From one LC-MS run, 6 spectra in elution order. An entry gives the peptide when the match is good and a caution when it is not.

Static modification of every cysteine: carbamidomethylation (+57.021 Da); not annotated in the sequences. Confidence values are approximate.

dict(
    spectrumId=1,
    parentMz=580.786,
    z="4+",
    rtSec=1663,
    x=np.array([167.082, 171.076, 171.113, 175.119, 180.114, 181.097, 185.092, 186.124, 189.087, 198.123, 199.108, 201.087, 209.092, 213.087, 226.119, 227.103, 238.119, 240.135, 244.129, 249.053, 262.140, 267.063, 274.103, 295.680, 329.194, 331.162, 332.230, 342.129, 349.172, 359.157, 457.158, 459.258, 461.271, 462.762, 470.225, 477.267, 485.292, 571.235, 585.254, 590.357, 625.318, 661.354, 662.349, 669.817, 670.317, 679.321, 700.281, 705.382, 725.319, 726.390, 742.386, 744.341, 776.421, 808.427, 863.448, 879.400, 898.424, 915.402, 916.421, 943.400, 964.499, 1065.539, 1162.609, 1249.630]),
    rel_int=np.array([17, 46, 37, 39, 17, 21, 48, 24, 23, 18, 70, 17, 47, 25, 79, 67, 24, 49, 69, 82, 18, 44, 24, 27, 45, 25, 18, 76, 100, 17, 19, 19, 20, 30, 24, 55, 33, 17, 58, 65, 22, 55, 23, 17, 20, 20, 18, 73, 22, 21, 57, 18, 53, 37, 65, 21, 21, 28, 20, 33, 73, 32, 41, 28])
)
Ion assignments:
internal SP-H2O 167.082
internal TS-H2O 171.076
internal PT-CO 171.113
internal PT-H2O 181.097
internal SP 185.092
internal TS 189.087
internal PT 199.108
internal AE 201.087
internal DP 213.087
b2-H2O 226.119
b2-NH3 227.103
b2 244.129
y2 262.140
internal DTG 274.103
y5^2 295.680
y3-H2O 331.162
internal DPE 342.129
y3 349.172
internal TGAE 359.157
internal DPED 457.158
y4-H2O 459.258
b4 470.225
y4 477.267
internal PEDTGA 571.235
b5 585.254
y5 590.357
y12^2 625.318
b13-H2O^2 669.817
b13-H2O^2+i 670.317
y6 705.382
b7-H2O 725.319
y7 776.421
y8 863.448
a9 915.402
b9 943.400
y9 964.499
y10 1065.539
y11 1162.609
y12 1249.630
Interpretation: KDPEDTGAEKSPTTSADLKSDK
Conf.: high, 99%
Neutral mass: 2319.115 Da

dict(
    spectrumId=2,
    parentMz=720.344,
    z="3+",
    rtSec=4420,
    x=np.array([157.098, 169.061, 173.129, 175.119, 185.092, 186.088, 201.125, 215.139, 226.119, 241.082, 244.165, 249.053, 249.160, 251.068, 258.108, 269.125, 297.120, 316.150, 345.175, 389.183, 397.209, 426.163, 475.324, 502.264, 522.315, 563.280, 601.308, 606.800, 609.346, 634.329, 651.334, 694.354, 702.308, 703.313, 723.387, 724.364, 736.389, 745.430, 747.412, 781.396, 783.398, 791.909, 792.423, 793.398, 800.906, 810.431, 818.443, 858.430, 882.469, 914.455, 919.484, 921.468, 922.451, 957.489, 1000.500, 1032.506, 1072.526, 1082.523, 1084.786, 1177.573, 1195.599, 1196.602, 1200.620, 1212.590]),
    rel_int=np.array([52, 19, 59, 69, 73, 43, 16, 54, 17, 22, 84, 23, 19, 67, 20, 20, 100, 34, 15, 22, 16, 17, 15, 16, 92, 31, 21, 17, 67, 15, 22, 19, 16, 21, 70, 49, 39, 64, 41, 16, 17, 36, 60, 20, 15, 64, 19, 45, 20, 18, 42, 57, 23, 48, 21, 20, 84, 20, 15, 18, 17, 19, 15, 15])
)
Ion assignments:
b2-H2O 169.061
y1 175.119
b3-H2O 297.120
internal TKD 345.175
b4-H2O 426.163
y4 522.315
y5 609.346
y11^2 651.334
y6 723.387
y13^2 736.389
y14-NH3^2 791.909
y7-NH3 793.398
y16^2 922.451
y8 957.489
y9 1072.526
y10 1200.620
Interpretation: EGQEDQGLTKDFSNSPLHR picked at isotope +1
Conf.: low, 55%
Lower-ranked matches: EGQEDQ[Deamidated]GLTKDFSNSPLHR - very low, 35%
Neutral mass: 2158.010 Da (M+1 peak)

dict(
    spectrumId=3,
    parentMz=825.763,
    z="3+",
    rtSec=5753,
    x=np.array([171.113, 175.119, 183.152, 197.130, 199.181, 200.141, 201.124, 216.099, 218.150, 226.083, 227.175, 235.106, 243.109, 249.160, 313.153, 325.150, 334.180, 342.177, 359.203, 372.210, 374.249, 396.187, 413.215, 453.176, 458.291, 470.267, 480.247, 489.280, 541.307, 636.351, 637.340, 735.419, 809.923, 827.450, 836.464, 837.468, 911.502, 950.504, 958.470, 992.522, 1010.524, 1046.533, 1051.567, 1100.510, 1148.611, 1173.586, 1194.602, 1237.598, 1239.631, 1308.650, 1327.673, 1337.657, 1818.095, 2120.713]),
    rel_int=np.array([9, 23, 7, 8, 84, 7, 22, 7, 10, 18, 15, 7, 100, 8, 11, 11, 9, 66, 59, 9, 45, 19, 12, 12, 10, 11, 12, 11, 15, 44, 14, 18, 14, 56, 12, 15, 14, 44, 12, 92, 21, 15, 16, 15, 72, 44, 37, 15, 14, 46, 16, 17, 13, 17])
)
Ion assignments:
y1 175.119
a2 199.181
b2 227.175
internal PTN 313.153
internal NQV 342.177
y6-H2O^2 359.203
y3 374.249
internal NQVA 413.215
b5 470.267
y4 489.280
b6 541.307
y5 636.351
y6 735.419
y7 836.464
b9 911.502
y8 950.504
y9 1051.567
y10 1148.611
b13 1327.673
Interpretation: LIGDAAKNQVAMN[Deamidated]PTNTVFDAKR
Conf.: fairly high, 90%
Lower-ranked matches: LIGDAAKN[Deamidated]QVAMNPTNTVFDAKR - very low, 5%
Neutral mass: 2474.267 Da

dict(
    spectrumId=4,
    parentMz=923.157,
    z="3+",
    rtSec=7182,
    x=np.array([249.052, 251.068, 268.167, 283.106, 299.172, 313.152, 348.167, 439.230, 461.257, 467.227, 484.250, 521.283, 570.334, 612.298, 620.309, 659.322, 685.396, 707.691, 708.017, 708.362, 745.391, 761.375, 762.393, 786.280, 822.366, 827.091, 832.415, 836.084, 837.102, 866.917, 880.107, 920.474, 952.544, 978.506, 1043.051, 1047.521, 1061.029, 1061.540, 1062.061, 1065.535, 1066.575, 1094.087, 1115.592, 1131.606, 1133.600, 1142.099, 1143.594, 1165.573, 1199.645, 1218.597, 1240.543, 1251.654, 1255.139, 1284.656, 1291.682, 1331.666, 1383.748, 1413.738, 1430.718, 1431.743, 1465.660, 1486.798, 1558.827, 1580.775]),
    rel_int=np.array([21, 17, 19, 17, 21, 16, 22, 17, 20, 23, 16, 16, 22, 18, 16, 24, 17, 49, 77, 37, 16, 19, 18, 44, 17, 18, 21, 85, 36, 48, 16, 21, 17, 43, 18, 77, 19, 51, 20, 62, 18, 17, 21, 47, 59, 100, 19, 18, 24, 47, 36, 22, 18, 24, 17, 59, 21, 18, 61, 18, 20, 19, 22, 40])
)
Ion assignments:
internal LGQ 299.172
internal NPT 313.152
b5-NH3 467.227
b5 484.250
internal PTNAEV 612.298
y5 620.309
y7 822.366
y19^2 1043.051
y9 1047.521
y21-NH3^2 1133.600
y21^2 1142.099
y11 1218.597
y24^2 1291.682
y12 1331.666
y13 1430.718
y14 1558.827
Interpretation: ALGQNPTNAEVLKVLGNPKSDEMNVK picked at isotope +1
Conf.: fairly high, 90%
Neutral mass: 2766.449 Da (M+1 peak)

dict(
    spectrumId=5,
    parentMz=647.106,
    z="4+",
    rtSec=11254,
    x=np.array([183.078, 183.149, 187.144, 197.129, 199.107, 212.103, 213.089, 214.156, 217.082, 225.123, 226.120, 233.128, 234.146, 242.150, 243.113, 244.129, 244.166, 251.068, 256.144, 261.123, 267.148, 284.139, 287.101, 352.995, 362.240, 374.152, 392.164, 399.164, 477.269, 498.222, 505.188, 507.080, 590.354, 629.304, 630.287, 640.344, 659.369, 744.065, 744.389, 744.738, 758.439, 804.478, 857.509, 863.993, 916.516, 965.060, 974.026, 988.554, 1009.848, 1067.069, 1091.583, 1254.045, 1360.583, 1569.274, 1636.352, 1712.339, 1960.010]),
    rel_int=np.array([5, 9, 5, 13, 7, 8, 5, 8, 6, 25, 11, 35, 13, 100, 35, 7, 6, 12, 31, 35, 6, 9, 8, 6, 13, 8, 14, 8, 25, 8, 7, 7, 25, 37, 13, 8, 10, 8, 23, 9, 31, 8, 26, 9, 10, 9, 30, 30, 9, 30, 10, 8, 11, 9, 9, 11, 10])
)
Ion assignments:
a2 214.156
b2-NH3 225.123
internal SVG-H2O 226.120
y2 234.146
b2 242.150
internal SVG 244.129
y3 362.240
y4 477.269
y5 590.354
y20^3 744.065
y7 804.478
y16-H2O^2 863.993
y17^2 916.516
y18^2 974.026
y19^2 1067.069
Interpretation: IQLPWDSVGRLEVGTETIIDKSK picked at isotope +1
Conf.: fairly high, 90%
Neutral mass: 2584.395 Da (M+1 peak)

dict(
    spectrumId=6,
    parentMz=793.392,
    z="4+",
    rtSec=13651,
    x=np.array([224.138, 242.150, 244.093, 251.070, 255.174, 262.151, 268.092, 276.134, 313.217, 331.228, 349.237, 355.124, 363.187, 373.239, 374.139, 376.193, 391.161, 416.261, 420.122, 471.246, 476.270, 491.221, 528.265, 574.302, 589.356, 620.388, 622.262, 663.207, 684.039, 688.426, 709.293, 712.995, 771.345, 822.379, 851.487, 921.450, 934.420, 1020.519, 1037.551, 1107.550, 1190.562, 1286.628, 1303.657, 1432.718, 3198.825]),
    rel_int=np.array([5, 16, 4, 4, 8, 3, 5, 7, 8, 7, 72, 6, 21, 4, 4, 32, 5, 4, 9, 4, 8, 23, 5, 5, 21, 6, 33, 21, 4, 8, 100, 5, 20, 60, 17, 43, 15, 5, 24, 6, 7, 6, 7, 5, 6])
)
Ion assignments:
b2-H2O 224.138
b2 242.150
y2 262.151
y3 376.193
y4 491.221
y5 622.262
y6 709.293
y7 822.379
y8 921.450
y9 1020.519
y10 1107.550
b9 1190.562
b10-NH3 1286.628
b10 1303.657
Interpretation: QLYEEEIRELQSQISDTSVVLSMDNSR picked at isotope +1
Conf.: fairly high, 90%
Neutral mass: 3169.539 Da (M+1 peak)

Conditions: The analysed material came from Homo sapiens. Biopsies homogenized in sodium deoxycholate buffer, filter-aided trypsin digestion, ethyl acetate phase inversion cleanup; nanoLC on 50 cm C18 column, 225 min gradient, Q Exactive Plus positive mode DDA top12; technical triplicates. The sample: material: colon mucosa biopsy; clinical group: rheumatoid arthritis, gastrointestinal healthy; method: label-free LC-MS/MS, Q Exactive Plus, positive DDA. For digestion, trypsin was used. Dissociation method: HCD.